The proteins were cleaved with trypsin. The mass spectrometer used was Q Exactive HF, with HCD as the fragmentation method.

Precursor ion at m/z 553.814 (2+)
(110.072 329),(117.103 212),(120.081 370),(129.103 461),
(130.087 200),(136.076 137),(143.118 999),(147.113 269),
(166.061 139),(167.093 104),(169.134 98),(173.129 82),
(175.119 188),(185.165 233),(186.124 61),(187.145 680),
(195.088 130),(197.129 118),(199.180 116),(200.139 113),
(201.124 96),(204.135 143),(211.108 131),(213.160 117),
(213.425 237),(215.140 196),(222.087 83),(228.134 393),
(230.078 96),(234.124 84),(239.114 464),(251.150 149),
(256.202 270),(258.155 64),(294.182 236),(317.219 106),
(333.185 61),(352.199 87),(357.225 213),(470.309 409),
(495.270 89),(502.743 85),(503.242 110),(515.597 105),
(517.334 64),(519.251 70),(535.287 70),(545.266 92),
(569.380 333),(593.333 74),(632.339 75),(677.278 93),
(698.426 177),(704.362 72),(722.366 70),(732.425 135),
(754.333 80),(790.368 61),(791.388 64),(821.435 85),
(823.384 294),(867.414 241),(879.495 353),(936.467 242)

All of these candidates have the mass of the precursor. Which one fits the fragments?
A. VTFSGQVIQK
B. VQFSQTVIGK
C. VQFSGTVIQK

Final answer: B, VQFSQTVIGK.

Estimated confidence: 0.99
Labelled peaks: y1-H2O = 129.103, b2 = 228.134, immonium F = 120.081, y8 = 879.495, y1 = 147.113, y1-NH3 = 130.087, y2 = 204.135, y7 = 732.425, b2-NH3 = 211.108, a2 = 200.139, y3 = 317.219, y9-H2O++ = 495.270, y5 = 517.334, y2-H2O = 186.124